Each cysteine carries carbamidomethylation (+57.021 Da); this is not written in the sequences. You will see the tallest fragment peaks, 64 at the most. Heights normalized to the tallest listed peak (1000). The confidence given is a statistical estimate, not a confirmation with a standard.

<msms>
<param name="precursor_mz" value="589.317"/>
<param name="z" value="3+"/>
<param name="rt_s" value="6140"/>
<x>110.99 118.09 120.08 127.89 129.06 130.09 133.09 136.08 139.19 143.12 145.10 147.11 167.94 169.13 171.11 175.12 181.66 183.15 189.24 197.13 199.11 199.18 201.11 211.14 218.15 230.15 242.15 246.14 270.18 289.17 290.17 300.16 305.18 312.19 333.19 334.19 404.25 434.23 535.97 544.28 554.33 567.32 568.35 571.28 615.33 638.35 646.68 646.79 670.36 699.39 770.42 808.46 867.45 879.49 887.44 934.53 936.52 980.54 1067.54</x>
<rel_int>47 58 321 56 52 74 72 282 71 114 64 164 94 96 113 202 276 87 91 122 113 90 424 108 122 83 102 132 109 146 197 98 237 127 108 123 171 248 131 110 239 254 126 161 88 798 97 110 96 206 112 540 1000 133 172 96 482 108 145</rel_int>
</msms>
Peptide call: IGVLGAGMMGAGIAYVSAK
Estimated confidence: secure
Next best: none
Mods: none
Elemental formula: C78H132N20O22S2
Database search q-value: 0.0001
Protein match: Probable fatty oxidation protein FadB (fadB, O53872)
Protein's organism: Mycobacterium tuberculosis
Measured neutral mass: 1764.929 Da
Residues the ladder does not order: I1-G2, L4-G7, G12-I13
Peak identities:
y6 638.35
y8 808.46
y10 936.52
immonium Y 136.08
y5 567.32
y3 305.18
b8 699.39
b10 887.44
y4 404.25
y1 147.11
y9 879.49
b7 568.35
y2 218.15
a2 143.12
b2 171.11
b3 270.18
LGA internal 242.15
y1-NH3 130.09
GA internal 129.06

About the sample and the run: Source organism: Mycobacterium tuberculosis H37Rv. The study uses induction of the ribosome-stalling toxin VapC4 in Mycobacterium tuberculosis to find newly synthesized proteins and help annotate open reading frames. A vapC4 expression plasmid was induced (or not) with anhydrotetracycline in a parental strain and a vapBC4 deletion strain, and nascent proteins were labelled and enriched. The protease here was trypsin. Acquisition was done on Orbitrap Eclipse.